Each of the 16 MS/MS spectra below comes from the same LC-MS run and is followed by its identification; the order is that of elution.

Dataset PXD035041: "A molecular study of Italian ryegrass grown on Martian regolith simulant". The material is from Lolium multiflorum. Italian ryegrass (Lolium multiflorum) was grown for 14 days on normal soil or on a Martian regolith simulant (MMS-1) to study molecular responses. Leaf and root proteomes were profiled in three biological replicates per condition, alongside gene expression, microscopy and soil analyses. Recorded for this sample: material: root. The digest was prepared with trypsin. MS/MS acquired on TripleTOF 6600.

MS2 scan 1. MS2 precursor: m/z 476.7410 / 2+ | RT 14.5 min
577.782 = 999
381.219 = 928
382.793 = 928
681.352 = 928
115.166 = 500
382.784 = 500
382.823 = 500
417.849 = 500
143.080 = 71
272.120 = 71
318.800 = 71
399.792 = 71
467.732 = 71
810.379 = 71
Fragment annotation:
* 381.219 = y3 +YAK
* 681.352 = y6 +TAQ
* 810.379 = y7 +E
* 143.080 = b2 +AA
* 272.120 = b3 +E
* 467.732 = precursor-H2O^2
ID: AAETAQYAK
Confidence in the match: 0.90
Precursor mass error: +1.3 ppm
Matched intensity: 34%
Bond coverage: 3 of 8
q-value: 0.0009
Protein match: Uncharacterized protein (QYE76_016251, A0AAD8U9M2)

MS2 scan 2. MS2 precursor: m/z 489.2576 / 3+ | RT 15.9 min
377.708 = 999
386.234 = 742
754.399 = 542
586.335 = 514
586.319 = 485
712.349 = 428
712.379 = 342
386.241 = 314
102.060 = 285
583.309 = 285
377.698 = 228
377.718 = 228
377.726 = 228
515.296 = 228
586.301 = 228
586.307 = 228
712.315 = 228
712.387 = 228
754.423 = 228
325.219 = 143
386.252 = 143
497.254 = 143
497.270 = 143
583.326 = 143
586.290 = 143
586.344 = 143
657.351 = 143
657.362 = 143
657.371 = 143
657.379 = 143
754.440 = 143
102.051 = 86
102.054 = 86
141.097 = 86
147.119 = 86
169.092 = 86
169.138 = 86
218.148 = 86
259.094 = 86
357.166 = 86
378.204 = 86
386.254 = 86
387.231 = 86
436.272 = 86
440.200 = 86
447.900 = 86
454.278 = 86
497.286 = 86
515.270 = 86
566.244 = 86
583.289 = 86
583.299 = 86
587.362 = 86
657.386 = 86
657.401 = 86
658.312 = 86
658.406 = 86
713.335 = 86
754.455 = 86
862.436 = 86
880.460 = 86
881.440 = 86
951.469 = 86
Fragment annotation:
* 147.119 = y1 +K
* 218.148 = y2 +A
* 386.241 = y4 +PA
* 515.270 = y5 +E
* 586.319 = y6 +A
* 657.362 = y7 +A
* 754.399 = y8 +P
* 377.708 = y8^2
* 325.219 = b3 +KPV
* 454.278 = b4 +E
* 583.309 = b5 +E
* 712.349 = b6 +E
* 880.460 = b8 +PA
* 951.469 = b9 +A
* 497.270 = y5-H2O
* 436.272 = b4-H2O
* 862.436 = b8-H2O
* 102.054 = imm. E
* 378.204 = y8^2 isotope
ID: KPVEEEPAAEPAAK
Confidence in the match: 0.99
Precursor mass error: +3.4 ppm
Matched intensity: 38%
Bond coverage: 10 of 13
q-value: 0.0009
Protein match: Histone H2B (QYE76_013828, A0AAD8U4W2)

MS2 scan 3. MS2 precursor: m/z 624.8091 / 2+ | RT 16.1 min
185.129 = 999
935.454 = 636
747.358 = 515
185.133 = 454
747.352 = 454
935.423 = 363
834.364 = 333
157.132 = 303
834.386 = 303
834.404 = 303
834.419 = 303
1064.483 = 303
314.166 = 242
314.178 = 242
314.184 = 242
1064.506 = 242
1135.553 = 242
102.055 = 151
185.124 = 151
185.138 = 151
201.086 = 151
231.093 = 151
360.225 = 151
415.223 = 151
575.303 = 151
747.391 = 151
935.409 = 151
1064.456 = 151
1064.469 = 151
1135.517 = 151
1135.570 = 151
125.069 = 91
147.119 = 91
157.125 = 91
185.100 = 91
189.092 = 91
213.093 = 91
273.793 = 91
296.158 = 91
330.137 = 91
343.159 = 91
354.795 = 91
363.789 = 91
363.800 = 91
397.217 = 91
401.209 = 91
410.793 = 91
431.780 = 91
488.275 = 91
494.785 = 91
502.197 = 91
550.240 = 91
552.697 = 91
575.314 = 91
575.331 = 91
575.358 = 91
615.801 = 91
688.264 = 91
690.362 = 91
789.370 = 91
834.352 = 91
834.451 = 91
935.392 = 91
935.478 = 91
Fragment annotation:
* 360.225 = y3 +NVK
* 488.275 = y5 +GA
* 575.314 = y6 +S
* 690.362 = y7 +D
* 747.358 = y8 +G
* 834.404 = y9 +S
* 935.454 = y10 +T
* 1064.483 = y11 +E
* 1135.517 = y12 +A
* 185.129 = b2 +LA
* 314.166 = b3 +E
* 415.223 = b4 +T
* 296.158 = b3-H2O
* 397.217 = b4-H2O
* 157.132 = a2
* 615.801 = precursor-H2O^2
* 330.137 = internal SGAN
* 102.055 = imm. E
ID: LAETSGDSGANVK
Confidence in the match: 0.99
Precursor mass error: +3.4 ppm
Matched intensity: 39%
Bond coverage: 9 of 12
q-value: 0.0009
Protein match: V-type proton ATPase subunit G (QYE76_046142, A0AAD8WYW2)

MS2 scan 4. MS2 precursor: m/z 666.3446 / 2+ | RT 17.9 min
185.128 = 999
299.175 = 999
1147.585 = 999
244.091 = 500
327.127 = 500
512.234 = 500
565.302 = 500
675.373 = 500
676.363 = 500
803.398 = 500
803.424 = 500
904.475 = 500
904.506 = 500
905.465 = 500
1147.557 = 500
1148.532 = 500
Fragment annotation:
* 675.373 = y7
* 803.424 = y8 +Q
* 904.475 = y9 +T
* 1147.557 = y11 +NE
* 185.128 = b2 +LA
* 299.175 = b3 +N
* 512.234 = b5-NH3
* 244.091 = internal NE
* 905.465 = y9 isotope
ID: LANETQGTVEAAK
Confidence in the match: 0.90
Precursor mass error: +1.3 ppm
Matched intensity: 58%
Bond coverage: 5 of 12
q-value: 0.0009
Protein match: Transaldolase (QYE76_057546, A0AAD8T3L0)

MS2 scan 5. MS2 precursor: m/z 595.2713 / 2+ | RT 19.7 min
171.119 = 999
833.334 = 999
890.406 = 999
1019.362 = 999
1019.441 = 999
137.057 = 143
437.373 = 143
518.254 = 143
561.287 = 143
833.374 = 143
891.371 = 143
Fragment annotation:
* 518.254 = y4
* 833.374 = y7 +DAE
* 890.406 = y8 +G
* 1019.441 = y9 +E
* 171.119 = b2 +VA
ID: VAEGDAEDIDR
Confidence in the match: 0.90
Precursor mass error: +1.8 ppm
Matched intensity: 56%
Bond coverage: 4 of 10
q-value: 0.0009

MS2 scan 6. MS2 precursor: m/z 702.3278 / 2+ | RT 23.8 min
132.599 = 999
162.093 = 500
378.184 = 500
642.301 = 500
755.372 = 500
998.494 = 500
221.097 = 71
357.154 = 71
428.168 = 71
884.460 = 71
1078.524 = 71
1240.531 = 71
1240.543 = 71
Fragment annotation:
* 642.301 = y6
* 755.372 = y7 +L
* 884.460 = y8 +E
* 998.494 = y9 +N
* 1240.543 = y13
* 221.097 = b2 +YG
* 1240.531 = b13-NH3
ID: YGGGANELSSGYTK
Confidence in the match: 0.90
Precursor mass error: +3.3 ppm
Matched intensity: 45%
Bond coverage: 6 of 13
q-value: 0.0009
Protein match: Uncharacterized protein (QYE76_045101, A0AAD8TLX1)

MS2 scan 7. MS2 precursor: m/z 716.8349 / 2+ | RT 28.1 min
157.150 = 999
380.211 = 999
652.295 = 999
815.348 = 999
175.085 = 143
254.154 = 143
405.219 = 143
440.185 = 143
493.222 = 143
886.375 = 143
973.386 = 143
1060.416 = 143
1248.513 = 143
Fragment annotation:
* 652.295 = y5
* 815.348 = y6 +Y
* 886.375 = y7 +A
* 973.386 = y8 +S
* 1060.416 = y9 +S
* 1248.513 = y11 +ST
* 405.219 = y3-NH3
* 254.154 = b3-H2O
ID: AISTSSAYDDQFK
Confidence in the match: 0.90
Precursor mass error: +2.4 ppm
Matched intensity: 54%
Bond coverage: 6 of 12
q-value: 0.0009
Protein match: Transaldolase (QYE76_057546, A0AAD8T3L0)

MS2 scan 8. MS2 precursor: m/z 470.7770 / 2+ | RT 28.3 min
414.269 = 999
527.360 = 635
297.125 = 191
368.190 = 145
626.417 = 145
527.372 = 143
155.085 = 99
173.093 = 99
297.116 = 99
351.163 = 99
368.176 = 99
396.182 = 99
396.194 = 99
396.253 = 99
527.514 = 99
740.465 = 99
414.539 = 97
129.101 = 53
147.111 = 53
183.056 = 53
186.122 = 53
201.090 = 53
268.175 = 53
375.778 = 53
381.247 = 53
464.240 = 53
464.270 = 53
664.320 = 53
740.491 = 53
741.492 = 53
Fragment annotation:
* 147.111 = y1 +K
* 414.269 = y4 +PGI
* 527.360 = y5 +L
* 626.417 = y6 +V
* 740.465 = y7 +N
* 201.090 = b2 +EA
* 129.101 = y1-H2O
* 396.253 = y4-H2O
* 297.116 = b3-H2O
* 396.182 = b4-H2O
* 664.320 = b7-NH3
* 173.093 = a2
* 381.247 = internal LPGI
ID: EANVLPGIK
Confidence in the match: 0.99
Precursor mass error: +0.5 ppm
Matched intensity: 63%
Bond coverage: 5 of 8
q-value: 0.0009

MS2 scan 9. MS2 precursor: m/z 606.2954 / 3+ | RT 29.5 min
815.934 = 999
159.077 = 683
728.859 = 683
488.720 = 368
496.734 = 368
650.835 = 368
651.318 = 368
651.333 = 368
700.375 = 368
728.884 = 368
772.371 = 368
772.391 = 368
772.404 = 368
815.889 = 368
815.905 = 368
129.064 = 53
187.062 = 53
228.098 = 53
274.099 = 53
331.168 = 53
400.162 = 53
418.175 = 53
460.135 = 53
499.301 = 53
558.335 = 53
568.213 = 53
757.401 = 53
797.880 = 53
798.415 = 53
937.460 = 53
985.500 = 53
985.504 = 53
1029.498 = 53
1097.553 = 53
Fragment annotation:
* 499.301 = y4
* 757.401 = y6 +EE
* 985.504 = y8 +LD
* 650.835 = y11^2 +SVE
* 700.375 = y12^2 +V
* 728.884 = y13^2 +G
* 772.391 = y14^2 +S
* 815.905 = y15^2 +S
* 274.099 = b3 +DAS
* 1097.553 = y9-NH3
* 159.077 = a2
* 651.333 = y11^2 isotope
ID: DASSGVSVELDEEARPR
Confidence in the match: 0.99
Precursor mass error: +2.5 ppm
Matched intensity: 41%
Bond coverage: 8 of 16
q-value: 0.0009
Protein match: Phenylalanine ammonia-lyase (QYE76_023789, A0AAD8VSM0)

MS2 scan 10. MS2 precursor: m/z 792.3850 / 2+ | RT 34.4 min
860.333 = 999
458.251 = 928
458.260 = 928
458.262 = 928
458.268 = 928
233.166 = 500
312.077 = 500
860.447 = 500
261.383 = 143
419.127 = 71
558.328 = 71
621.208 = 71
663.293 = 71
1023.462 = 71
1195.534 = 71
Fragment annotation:
* 458.260 = y4
* 860.447 = y8
* 1023.462 = y9 +Y
* 1195.534 = y11 +GD
* 233.166 = a2
ID: IFQGDYTSDVPVDK
Confidence in the match: 0.90
Precursor mass error: +2.5 ppm
Matched intensity: 31%
Bond coverage: 4 of 13
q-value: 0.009
Protein match: 6-phosphogluconate dehydrogenase, decarboxylating (QYE76_018686, A0AAD8QBY0)

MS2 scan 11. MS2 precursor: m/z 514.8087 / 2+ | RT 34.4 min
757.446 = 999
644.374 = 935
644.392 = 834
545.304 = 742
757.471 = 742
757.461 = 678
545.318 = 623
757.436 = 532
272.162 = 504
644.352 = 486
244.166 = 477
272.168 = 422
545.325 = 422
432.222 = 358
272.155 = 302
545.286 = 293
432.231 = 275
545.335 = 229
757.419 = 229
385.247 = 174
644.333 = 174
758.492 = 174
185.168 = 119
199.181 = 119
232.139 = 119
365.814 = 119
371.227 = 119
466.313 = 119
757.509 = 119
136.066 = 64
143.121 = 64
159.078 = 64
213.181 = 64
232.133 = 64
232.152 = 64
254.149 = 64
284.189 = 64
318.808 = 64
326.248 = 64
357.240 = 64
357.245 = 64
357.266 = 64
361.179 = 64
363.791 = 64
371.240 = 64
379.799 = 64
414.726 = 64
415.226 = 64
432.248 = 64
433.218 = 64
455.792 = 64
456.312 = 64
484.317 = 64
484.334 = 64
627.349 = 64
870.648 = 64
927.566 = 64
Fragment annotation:
* 232.139 = y2 +GR
* 361.179 = y3 +E
* 432.222 = y4 +A
* 545.304 = y5 +L
* 644.374 = y6 +V
* 757.461 = y7 +I
* 927.566 = y9 +GI
* 159.078 = b2 +TG
* 272.162 = b3 +I
* 385.247 = b4 +I
* 484.317 = b5 +V
* 627.349 = y6-NH3
* 254.149 = b3-H2O
* 466.313 = b5-H2O
* 244.166 = a3
* 326.248 = internal IIV
* 433.218 = y4 isotope
ID: TGIIVLAEGR
Confidence in the match: 0.99
Precursor mass error: +0.2 ppm
Matched intensity: 35%
Bond coverage: 8 of 9
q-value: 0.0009

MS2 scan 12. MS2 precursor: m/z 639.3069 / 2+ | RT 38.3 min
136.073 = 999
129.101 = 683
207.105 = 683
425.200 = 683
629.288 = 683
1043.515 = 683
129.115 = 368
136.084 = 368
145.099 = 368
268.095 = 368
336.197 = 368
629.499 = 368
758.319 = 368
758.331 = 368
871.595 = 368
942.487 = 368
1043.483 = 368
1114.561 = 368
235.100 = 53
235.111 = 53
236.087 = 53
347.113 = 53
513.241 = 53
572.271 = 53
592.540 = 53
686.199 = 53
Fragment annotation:
* 425.200 = y3 +YDK
* 572.271 = y4 +F
* 629.288 = y5 +G
* 758.331 = y6 +E
* 942.487 = y8 +AL
* 1043.515 = y9 +T
* 1114.561 = y10 +A
* 235.111 = b2 +YA
* 129.101 = y1-H2O
* 513.241 = y9-H2O^2
* 207.105 = a2
* 136.073 = imm. Y
ID: YATALEGFYDK
Confidence in the match: 0.99
Precursor mass error: +1.3 ppm
Matched intensity: 61%
Bond coverage: 7 of 10
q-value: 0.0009
Protein match: H(+)-transporting two-sector ATPase (QYE76_036411, A0AAD8VQ47)

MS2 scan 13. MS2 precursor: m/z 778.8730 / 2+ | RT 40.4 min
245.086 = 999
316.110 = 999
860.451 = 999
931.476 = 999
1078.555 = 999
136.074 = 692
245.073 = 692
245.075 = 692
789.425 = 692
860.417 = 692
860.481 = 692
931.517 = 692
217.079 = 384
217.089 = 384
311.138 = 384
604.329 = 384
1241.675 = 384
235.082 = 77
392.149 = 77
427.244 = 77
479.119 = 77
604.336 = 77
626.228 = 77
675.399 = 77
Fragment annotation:
* 604.336 = y6
* 675.399 = y7 +A
* 789.425 = y8 +N
* 860.451 = y9 +A
* 931.476 = y10 +A
* 1078.555 = y11 +F
* 1241.675 = y12 +Y
* 245.075 = b2 +DE
* 316.110 = b3 +A
* 626.228 = b5 +YF
* 217.079 = a2
* 311.138 = internal YF
* 136.074 = imm. Y
ID: DEAYFAANAAALSSR
Confidence in the match: 0.99
Precursor mass error: +3.1 ppm
Matched intensity: 61%
Bond coverage: 8 of 14
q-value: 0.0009
Protein match: 5-methyltetrahydropteroyltriglutamate--homocysteine S-methyltransferase (QYE76_001110, A0AAD8RK10)

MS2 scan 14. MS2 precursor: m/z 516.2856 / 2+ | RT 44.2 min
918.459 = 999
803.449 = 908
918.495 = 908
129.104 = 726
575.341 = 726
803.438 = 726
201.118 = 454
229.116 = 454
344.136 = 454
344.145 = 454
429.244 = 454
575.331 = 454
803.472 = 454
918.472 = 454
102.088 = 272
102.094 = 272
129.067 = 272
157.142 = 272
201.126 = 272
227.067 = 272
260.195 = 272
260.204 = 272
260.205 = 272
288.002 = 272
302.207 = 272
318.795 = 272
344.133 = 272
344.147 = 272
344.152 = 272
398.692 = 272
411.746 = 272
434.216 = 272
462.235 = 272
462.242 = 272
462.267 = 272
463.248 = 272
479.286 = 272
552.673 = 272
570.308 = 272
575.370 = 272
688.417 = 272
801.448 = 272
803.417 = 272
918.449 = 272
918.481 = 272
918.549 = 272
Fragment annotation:
* 260.195 = y2 +LK
* 462.267 = y4 +SD
* 575.341 = y5 +L
* 688.417 = y6 +L
* 803.449 = y7 +D
* 918.481 = y8 +D
* 229.116 = b2 +LD
* 344.145 = b3 +D
* 570.308 = b5 +LL
* 129.104 = y1-H2O
* 201.126 = a2
ID: LDDLLSDLK
Confidence in the match: 0.99
Precursor mass error: +1.9 ppm
Matched intensity: 28%
Bond coverage: 6 of 8
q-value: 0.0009
Protein match: RRM domain-containing protein (QYE76_060940, A0AAD8S100)

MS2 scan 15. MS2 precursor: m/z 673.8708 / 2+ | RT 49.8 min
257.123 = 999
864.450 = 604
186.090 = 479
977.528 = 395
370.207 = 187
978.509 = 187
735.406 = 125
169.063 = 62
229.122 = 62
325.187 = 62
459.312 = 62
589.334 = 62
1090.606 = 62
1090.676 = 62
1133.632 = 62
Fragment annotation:
* 735.406 = y6
* 864.450 = y7 +E
* 977.528 = y8 +L
* 1090.606 = y9 +L
* 186.090 = b2 +AN
* 257.123 = b3 +A
* 370.207 = b4 +L
* 169.063 = b2-NH3
* 229.122 = a3
ID: ANALLEFENVVK
Confidence in the match: 0.90
Precursor mass error: +2.1 ppm
Matched intensity: 86%
Bond coverage: 5 of 11
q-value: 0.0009
Protein match: Cysteine proteinase inhibitor (QYE76_055928, A0AAD8T1P7)

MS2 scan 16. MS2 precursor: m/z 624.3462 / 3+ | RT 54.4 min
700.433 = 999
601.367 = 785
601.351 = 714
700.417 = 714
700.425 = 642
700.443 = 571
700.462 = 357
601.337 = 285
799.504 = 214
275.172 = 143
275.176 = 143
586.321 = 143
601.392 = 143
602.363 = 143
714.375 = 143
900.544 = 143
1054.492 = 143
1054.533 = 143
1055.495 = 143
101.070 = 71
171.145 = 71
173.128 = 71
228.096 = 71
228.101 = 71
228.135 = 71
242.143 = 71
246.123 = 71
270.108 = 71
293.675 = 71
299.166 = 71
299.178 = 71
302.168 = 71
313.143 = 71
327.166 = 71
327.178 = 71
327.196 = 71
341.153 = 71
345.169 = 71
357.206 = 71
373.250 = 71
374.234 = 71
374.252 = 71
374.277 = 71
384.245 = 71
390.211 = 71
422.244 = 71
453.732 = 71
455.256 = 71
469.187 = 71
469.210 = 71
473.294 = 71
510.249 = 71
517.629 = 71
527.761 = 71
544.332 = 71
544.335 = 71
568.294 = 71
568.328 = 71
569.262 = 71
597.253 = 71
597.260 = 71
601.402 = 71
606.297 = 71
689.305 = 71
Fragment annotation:
* 275.172 = y3 +GAK
* 374.234 = y4 +V
* 473.294 = y5 +V
* 544.335 = y6 +A
* 601.367 = y7 +G
* 700.433 = y8 +V
* 799.504 = y9 +V
* 900.544 = y10 +T
* 345.169 = b4
* 586.321 = b6 +LQ
* 714.375 = b7 +Q
* 357.206 = y4-NH3
* 228.096 = b3-H2O
* 327.166 = b4-H2O
* 568.294 = b6-H2O
* 1054.533 = b11-H2O
* 1055.495 = b11-NH3
* 228.135 = internal VGA
* 327.196 = internal VVGA
* 101.070 = imm. Q
* 602.363 = y7 isotope
ID: TGSVLQQAGETVVGAVVGAK
Confidence in the match: 0.99
Precursor mass error: +0.4 ppm
Matched intensity: 38%
Bond coverage: 11 of 19
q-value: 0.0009
Protein match: Uncharacterized protein (QYE76_016248, A0AAD8U5Y0)